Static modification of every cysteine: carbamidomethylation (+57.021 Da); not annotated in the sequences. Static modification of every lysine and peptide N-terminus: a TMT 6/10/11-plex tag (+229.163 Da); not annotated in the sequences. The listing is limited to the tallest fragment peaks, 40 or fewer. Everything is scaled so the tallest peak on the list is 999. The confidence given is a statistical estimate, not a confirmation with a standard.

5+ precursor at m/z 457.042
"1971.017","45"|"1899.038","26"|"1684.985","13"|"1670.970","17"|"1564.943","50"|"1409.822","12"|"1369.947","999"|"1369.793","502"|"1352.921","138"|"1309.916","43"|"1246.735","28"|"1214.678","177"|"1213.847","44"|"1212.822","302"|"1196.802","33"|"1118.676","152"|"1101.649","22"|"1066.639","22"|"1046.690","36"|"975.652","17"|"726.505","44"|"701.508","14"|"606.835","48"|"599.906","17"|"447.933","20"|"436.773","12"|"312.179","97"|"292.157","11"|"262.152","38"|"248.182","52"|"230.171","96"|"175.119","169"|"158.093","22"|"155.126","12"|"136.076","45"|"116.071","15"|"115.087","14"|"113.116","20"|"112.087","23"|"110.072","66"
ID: KRPYDQYSSDRDHR
Confidence: 90%
Mods: only the fixed ones | Theoretical neutral mass: 2280.1765 Da | Bond coverage: 5 of 13 | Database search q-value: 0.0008 | Source protein: Chromodomain-helicase-DNA-binding protein 2 (CHD2, O14647) | Taxon: Homo sapiens | Precursor neutral mass: 2280.174 Da
Ions assigned: Imm-H = 110.072; Imm-R-NH3 = 112.087; Imm-Y = 136.076; y1-NH3 = 158.093; y1 = 175.119; intact tag = 230.171; y4++ = 292.157; y2 = 312.179; b2-NH3 = 726.505; b5-NH3 = 1101.649; b5 = 1118.676; b6 = 1246.735

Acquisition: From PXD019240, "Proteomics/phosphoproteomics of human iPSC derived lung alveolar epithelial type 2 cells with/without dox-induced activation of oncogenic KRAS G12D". The biological material was derived from Homo sapiens. Sample details: strain: iPSC line with NKX2-1 GFP and SFTPC tdTomato reporters; material: iPSC-derived alveolar epithelial type 2 cells; genotype: doxycycline-inducible KRAS G12D in AAVS1; extract: whole proteome; tmt mix: doxycycline vs vehicle. Enzyme: trypsin. Data were collected on Q Exactive HF-X. Peaks come from MaxQuant's processed lists, in which most multiply charged fragments are given as 1+.